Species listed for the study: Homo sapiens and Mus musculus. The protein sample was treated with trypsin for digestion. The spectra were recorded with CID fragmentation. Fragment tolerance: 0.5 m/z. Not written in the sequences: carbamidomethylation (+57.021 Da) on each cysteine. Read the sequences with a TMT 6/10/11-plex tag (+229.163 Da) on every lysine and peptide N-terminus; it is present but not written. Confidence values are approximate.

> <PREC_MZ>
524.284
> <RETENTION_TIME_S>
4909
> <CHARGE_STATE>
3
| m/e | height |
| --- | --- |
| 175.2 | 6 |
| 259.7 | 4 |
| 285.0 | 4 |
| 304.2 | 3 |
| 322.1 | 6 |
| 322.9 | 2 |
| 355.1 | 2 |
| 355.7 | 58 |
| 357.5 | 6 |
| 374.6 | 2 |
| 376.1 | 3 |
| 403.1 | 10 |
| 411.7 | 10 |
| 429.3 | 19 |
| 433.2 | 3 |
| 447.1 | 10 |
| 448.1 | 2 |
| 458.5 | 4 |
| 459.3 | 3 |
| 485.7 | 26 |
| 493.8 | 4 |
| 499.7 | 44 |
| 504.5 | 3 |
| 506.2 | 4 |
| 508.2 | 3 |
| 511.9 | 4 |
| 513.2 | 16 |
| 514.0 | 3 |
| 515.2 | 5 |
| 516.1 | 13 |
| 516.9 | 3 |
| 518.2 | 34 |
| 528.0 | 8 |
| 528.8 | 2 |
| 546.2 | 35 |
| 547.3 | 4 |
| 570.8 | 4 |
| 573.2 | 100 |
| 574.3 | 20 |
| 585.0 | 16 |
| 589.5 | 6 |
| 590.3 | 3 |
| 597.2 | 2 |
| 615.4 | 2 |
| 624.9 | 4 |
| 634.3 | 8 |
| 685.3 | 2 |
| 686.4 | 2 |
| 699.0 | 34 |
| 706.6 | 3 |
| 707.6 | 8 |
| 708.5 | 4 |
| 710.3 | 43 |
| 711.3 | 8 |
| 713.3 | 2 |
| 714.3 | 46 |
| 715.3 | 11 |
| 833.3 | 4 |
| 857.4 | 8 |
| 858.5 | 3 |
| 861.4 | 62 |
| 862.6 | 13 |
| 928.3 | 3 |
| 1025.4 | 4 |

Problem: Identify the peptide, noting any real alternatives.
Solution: GCVPAFHGIVER
Confidence in the match: very high, 99%

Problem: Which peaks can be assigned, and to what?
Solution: 403.1 [y3], 516.1 [y4], 573.2 [y5], 710.3 [y6], 355.7 [y6^2], 857.4 [y7], 429.3 [y7^2], 928.3 [y8], 1025.4 [y9], 513.2 [y9^2], 447.1 [b2], 546.2 [b3], 714.3 [b5], 861.4 [b6], 499.7 [b7^2], 585.0 [b9^2], 699.0 [b11^2], 448.1 [b2 M+1], 516.9 [y4 M+1], 547.3 [b3 M+1], 574.3 [y5 M+1], 711.3 [y6 M+1], 715.3 [b5 M+1], 858.5 [y7 M+1], 862.6 [b6 M+1]

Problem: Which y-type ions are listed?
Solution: y3, y4, y5, y6, y7, y8 and y9.

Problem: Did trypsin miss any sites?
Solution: It has none.